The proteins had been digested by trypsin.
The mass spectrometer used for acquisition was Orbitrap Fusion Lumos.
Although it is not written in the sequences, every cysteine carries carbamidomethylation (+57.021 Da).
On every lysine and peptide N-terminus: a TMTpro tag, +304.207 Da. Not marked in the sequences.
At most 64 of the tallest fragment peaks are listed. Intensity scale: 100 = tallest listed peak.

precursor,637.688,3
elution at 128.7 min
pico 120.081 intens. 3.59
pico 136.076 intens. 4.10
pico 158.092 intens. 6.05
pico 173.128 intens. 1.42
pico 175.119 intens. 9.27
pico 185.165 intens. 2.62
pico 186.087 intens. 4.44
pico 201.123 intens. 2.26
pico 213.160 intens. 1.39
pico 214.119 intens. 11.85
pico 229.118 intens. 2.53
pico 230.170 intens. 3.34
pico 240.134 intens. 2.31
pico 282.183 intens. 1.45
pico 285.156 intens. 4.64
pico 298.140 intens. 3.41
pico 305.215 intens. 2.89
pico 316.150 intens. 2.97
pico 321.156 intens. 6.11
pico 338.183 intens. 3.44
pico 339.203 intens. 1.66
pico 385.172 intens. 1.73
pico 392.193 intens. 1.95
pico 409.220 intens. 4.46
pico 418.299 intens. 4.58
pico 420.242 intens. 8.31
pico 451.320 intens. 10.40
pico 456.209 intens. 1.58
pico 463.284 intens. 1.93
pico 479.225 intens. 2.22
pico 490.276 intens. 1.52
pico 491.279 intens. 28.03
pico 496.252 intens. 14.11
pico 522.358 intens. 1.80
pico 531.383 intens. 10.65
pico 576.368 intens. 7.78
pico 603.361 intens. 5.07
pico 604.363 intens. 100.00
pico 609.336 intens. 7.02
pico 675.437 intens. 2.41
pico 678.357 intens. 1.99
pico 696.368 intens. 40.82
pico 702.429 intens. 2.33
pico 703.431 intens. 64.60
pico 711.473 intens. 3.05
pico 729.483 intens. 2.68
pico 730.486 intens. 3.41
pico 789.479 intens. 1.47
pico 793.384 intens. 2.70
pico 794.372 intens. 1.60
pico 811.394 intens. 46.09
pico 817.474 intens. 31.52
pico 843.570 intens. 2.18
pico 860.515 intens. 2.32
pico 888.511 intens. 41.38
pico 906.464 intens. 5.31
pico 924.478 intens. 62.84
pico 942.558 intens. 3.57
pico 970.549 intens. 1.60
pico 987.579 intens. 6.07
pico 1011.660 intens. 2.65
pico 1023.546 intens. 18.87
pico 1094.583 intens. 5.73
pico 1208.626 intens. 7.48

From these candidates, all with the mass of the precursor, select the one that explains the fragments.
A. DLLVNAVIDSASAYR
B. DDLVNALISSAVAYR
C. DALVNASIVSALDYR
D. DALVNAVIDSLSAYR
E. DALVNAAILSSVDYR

Option: D; peptide: DALVNAVIDSLSAYR.

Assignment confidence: very strong, 99%
Matched peaks: y1 at 175.119; y2 at 338.183; y3 at 409.220; y4 at 496.252; y5 at 609.336; y6 at 696.368; y7 at 811.394; y8 at 924.478; y9 at 1023.546; y10 at 1094.583; y11 at 1208.626; b1 at 420.242; b2 at 491.279; b3 at 604.363; b4 at 703.431; b5 at 817.474; b6 at 888.511; b7 at 987.579; y1-NH3 at 158.092; y2-NH3 at 321.156; y3-NH3 at 392.193; y4-NH3 at 479.225; y6-H2O at 678.357; y7-H2O at 793.384; y7-NH3 at 794.372; y8-H2O at 906.464; b7-NH3 at 970.549; a2 at 463.284; a3 at 576.368; a4 at 675.437; a5 at 789.479; a6 at 860.515; int. SL-CO at 173.128; int. LV-CO at 185.165; int. NA at 186.087; int. SL at 201.123; int. LV at 213.160; int. VN at 214.119; int. ID at 229.118; int. VNA at 285.156; int. IDS-H2O at 298.140; int. IDS at 316.150; imm Y at 136.076; intact tag at 305.215